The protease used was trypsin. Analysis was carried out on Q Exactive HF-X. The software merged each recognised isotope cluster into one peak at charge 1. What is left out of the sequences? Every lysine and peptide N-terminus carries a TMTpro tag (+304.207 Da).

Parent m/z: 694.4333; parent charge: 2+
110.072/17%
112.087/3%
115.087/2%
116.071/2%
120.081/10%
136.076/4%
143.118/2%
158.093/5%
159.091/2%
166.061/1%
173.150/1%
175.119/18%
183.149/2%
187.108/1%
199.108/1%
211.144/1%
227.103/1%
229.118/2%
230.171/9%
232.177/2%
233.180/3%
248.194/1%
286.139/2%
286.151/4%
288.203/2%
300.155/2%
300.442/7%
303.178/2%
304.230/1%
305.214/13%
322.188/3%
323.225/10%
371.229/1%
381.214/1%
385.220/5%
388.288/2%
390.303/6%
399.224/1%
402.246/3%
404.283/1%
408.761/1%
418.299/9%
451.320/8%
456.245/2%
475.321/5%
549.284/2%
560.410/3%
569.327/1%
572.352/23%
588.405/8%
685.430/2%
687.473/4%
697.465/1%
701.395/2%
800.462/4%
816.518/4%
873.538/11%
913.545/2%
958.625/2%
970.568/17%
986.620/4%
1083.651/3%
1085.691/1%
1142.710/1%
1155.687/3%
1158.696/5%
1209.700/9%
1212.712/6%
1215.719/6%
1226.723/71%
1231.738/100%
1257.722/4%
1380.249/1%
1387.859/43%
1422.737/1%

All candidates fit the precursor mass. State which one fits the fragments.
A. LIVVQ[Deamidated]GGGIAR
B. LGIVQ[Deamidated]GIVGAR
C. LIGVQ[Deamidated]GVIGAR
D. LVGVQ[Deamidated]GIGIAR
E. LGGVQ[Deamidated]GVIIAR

Option B. b and y ions matched to peaks: 4 for A, 17 for B, 13 for C, 4 for D and 6 for E.

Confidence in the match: 99%
Peak assignments: 1387.859 -> precursor | 572.352 -> y6 | 175.119 -> y1 | 970.568 -> y10 | 305.214 -> cleaved tag | 873.538 -> b6 | 418.299 -> b1 | 588.405 -> b3 | 390.303 -> a1 | 475.321 -> b2 | 158.093 -> y1-NH3 | 385.220 -> y4-NH3 | 687.473 -> b4 | 286.151 -> y3-NH3 | 816.518 -> b5 | 800.462 -> y8 | 986.620 -> b7 | 402.246 -> y4 | 560.410 -> a3 | 112.087 -> immonium R-NH3 | 286.139 -> VQ[Deamidated]G internal | 913.545 -> y9 | 303.178 -> y3 | 701.395 -> y7 | 300.155 -> Q[Deamidated]GI internal | 958.625 -> a7 | 685.430 -> precursor-H2O++ | 399.224 -> GIVQ[Deamidated] internal | 1142.710 -> b9 | 1085.691 -> b8